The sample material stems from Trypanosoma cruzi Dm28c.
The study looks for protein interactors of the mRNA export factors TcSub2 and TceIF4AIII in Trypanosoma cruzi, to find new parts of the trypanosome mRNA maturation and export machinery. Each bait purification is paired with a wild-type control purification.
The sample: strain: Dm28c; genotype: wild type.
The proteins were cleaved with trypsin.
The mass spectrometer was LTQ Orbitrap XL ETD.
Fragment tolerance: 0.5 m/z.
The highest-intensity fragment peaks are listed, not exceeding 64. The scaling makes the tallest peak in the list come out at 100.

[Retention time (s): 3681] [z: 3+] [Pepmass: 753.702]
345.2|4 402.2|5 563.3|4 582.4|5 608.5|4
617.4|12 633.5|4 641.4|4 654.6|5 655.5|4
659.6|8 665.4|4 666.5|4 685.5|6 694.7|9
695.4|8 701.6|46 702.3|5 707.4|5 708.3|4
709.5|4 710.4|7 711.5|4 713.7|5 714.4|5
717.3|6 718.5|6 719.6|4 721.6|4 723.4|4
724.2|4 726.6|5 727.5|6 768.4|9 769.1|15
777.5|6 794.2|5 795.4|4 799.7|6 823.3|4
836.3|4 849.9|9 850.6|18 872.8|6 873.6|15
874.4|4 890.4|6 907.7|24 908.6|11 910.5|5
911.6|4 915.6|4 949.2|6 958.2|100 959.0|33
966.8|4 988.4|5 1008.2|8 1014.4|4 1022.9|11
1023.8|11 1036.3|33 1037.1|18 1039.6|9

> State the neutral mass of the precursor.
Applying (m/z − 1.00728) × 3 yields 2258.084 Da.

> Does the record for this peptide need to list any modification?
Negative.

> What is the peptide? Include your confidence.
- TSGVTDYFATDDLHALYLTR 99%

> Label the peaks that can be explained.
b4 (345.2), y5 (665.4), y12²⁺ (694.7), b7 (724.2), y13²⁺ (768.4), y14²⁺ (849.9), y7 (873.6), y7 isotope (874.4), y15²⁺ (907.7), y16²⁺ (958.2), y18²⁺ (1036.3)

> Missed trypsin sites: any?
It has none.

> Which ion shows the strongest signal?
The peak at m/z 958.2 is y16²⁺: the last 16 residues (TDYFATDDLHALYLTR), charge 2+.

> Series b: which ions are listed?
b4 and b7.

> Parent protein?
methylcrotonoyl-CoA carboxylase (TCDM_00642, V5BWB7), residues 326 to 345.